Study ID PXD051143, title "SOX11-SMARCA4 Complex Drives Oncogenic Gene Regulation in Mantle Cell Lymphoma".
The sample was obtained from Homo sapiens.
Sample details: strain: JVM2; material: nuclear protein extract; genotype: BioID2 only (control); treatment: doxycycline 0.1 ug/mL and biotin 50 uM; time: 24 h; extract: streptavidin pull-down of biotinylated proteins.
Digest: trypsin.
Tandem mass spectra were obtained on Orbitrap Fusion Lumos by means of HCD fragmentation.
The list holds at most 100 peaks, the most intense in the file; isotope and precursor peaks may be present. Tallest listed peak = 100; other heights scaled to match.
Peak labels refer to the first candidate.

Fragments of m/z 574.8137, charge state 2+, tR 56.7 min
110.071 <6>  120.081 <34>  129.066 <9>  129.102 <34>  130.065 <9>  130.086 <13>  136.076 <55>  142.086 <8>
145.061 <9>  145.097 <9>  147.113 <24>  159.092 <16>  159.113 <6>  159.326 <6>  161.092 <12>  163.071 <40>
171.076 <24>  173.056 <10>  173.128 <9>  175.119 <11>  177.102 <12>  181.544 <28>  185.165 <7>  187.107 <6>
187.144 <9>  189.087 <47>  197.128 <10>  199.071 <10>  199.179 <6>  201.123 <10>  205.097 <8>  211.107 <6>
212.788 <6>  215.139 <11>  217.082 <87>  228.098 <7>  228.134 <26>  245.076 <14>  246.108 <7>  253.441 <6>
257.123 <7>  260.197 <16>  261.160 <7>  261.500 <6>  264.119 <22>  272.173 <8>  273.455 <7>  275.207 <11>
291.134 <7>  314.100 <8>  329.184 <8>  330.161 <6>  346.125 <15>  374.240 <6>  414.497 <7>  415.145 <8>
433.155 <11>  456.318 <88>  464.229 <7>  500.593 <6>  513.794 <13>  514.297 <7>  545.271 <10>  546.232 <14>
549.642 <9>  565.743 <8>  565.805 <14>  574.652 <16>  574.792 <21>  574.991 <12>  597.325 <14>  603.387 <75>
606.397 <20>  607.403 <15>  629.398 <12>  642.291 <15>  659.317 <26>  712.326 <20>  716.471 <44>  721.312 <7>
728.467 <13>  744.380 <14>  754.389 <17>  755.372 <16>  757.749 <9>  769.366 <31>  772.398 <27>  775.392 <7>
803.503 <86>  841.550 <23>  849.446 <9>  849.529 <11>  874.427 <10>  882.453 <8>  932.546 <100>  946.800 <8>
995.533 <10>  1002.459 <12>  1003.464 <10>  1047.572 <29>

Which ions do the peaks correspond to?
932.55 [y8+], 456.32 [y4+], 217.08 [b2+], 803.50 [y7+], 603.39 [y5+], 189.09 [a2+], 716.47 [y6+], 129.10 [y1-H2O+], 120.08 [Imm-F], 1047.57 [y9+], 147.11 [y1+], 260.20 [y2+], 346.13 [b3+], 565.81 [p-H2O++], 245.08 [internal-DE], 130.09 [y1-NH3+], 433.16 [b4+], 197.13 [internal-PV], 201.12 [internal-SL], 199.07 [b2-H2O+], 173.13 [internal-SL-CO], 415.15 [b4-H2O+], 261.16 [internal-LF]

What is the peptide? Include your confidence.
{"TDESLFPVLK": 0.99}

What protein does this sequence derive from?
DNA excision repair protein ERCC-5 (ERCC5, P28715), residues 973 to 982.

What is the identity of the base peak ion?
Assignment for m/z 932.546: y8+, i.e. the last 8 residues (ESLFPVLK), charge 1+.

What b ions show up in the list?
b2, b3 and b4.

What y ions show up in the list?
y1, y2, y4, y5, y6, y7, y8 and y9.